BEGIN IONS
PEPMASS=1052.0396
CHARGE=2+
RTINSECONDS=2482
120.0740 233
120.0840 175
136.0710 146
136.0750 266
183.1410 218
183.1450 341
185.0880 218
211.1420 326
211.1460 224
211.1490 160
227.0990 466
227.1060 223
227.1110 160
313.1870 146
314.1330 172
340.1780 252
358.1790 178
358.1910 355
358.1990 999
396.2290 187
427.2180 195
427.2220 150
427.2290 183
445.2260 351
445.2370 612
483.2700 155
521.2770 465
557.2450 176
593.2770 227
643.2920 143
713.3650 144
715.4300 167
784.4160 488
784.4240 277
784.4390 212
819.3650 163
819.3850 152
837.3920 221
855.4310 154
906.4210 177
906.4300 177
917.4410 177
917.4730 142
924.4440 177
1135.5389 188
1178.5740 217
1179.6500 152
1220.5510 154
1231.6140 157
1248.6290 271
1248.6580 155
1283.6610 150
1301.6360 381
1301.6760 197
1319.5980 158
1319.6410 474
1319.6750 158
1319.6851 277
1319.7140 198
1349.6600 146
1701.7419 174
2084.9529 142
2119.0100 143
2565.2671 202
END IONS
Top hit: SPFPSSSFSPGGLAPEISPLE (prob. 0.90)
Modifications: none
Elemental formula: C96H143N21O32
Calculated mass: 2102.0208 Da
Precursor mass error: +20.8 ppm
Backbone bonds with an ion: 8 of 20
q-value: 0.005
Organism: Homo sapiens
Measured neutral mass: 2102.065 Da
Explained peaks: 120.0840 [immonium F], 185.0880 [b2], 340.1780 [y3-18], 358.1990 [y3], 396.2290 [int PGGLA], 427.2180 [y4-18], 427.2220 [int PEIS], 445.2260 [y4], 784.4160 [y7], 819.3650 [b8-18], 837.3920 [b8], 855.4310 [y8], 906.4210 [b9-18], 924.4440 [b9], 1135.5389 [b12], 1179.6500 [y12], 1248.6290 [b13], 1248.6580 [y13-18], 1301.6360 [b14-18], 1319.6410 [b14]

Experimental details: The sample under study is from Homo sapiens. The peptides were analyzed without enzymatic digestion. Data acquired on TripleTOF 5600.